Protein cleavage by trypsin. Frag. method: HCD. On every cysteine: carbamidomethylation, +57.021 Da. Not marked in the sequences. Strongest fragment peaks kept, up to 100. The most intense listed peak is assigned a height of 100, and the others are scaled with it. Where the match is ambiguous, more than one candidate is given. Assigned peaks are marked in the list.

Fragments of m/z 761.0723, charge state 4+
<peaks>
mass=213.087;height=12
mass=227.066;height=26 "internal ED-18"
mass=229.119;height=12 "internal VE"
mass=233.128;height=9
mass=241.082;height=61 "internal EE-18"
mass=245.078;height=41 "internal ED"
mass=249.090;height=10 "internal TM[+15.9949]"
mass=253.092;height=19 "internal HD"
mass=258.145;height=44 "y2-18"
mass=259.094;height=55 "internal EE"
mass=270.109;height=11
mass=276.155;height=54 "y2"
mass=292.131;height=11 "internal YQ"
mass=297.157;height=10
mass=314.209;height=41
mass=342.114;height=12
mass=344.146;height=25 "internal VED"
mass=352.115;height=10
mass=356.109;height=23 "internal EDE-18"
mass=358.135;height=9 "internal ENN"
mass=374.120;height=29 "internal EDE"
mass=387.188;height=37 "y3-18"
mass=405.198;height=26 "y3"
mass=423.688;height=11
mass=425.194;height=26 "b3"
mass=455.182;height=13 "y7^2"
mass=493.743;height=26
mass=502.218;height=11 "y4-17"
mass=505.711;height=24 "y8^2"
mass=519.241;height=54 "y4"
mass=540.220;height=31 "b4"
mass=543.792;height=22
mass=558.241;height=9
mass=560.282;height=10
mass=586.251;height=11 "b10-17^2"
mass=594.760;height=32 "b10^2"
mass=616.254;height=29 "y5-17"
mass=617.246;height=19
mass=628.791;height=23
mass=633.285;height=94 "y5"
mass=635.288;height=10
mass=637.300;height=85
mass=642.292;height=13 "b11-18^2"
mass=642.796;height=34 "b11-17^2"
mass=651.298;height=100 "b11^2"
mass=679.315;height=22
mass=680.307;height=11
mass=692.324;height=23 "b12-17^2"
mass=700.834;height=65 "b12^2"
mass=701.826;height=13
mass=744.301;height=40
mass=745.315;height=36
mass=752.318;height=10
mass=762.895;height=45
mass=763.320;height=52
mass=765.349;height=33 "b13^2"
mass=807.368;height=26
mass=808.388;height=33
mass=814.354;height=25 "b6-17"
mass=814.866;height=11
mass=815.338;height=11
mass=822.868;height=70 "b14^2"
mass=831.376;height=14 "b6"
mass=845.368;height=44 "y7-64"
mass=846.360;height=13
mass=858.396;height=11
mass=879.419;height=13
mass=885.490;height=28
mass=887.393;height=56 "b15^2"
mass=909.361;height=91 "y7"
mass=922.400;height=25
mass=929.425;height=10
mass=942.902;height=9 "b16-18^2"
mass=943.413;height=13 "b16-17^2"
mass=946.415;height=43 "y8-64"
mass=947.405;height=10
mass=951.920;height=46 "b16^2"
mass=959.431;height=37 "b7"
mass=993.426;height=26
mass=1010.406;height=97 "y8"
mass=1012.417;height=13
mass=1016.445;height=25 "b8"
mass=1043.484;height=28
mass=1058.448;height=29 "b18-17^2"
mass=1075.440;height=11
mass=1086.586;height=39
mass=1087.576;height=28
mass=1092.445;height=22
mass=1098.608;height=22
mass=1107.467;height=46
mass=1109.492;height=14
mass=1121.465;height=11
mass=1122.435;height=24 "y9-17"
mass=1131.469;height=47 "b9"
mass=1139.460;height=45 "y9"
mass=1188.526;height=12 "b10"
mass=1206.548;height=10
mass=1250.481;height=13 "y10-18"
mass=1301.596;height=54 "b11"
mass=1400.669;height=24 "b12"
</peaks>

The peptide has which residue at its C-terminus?
K, lysine.

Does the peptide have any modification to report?
Yes, report oxidation on M19.

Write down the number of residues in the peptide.
Peptide length = 25 residues.

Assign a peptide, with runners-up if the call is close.
WTHDKYQGDGIVEDEEETM[+15.9949]ENNEEK - 0.99

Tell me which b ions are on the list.
b3, b4, b6, b7, b8, b9, b10, b11, b12, b13, b14, b15 and b16.